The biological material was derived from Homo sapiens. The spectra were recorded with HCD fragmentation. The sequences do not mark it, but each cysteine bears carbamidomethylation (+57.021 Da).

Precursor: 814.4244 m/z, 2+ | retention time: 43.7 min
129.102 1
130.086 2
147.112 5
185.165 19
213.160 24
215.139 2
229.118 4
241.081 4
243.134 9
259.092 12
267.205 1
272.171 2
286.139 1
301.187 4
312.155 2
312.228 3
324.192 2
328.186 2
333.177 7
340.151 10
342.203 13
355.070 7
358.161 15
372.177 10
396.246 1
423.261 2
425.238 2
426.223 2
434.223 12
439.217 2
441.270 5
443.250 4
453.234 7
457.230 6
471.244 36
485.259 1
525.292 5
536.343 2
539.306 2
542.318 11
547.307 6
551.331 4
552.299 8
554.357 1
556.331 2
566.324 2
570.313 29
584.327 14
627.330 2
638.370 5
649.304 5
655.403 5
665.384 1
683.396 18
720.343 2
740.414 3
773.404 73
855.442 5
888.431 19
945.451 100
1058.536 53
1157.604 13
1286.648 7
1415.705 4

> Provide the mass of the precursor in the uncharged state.
That works out to 1626.834 Da: (m/z − 1.00728) × 2.

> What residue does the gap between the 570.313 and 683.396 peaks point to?
The two peaks differ by 113.083; this matches leucine or isoleucine (L/I), residue mass 113.084.

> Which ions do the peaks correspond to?
945.451 y9; 773.404 y7; 1058.536 y10; 471.244 b4; 570.313 b5; 213.160 b2; 888.431 y8; 185.165 a2; 683.396 b6; 358.161 internal EEV; 1157.604 y11; 342.203 b3; 259.092 internal EE; 434.223 y4; 542.318 a5; 372.177 internal LEE; 340.151 internal EEV-H2O; 243.134 internal LE; 552.299 b5-H2O; 333.177 y3; 1286.648 y12; 453.234 b4-H2O; 547.307 y5; 855.442 b8; 147.112 y1; 655.403 a6; 229.118 internal EV; 443.250 a4; 241.081 internal EE-H2O; 740.414 b7; 215.139 internal LT; 324.192 b3-H2O; 130.086 y1-NH3; 129.102 y1-H2O; 286.139 internal LGD; 665.384 b6-H2O

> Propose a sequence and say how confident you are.
1. VLEEVLGDPELTGEK, confident

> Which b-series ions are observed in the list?
b2, b3, b4, b5, b6, b7 and b8.

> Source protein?
Connector enhancer of kinase suppressor of ras 1 (CNKSR1, Q969H4), residues 639 to 653.

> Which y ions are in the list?
y1, y3, y4, y5, y7, y8, y9, y10, y11 and y12.

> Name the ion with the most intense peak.
m/z 945.451 = y9; the last 9 residues (GDPELTGEK), charge 1+.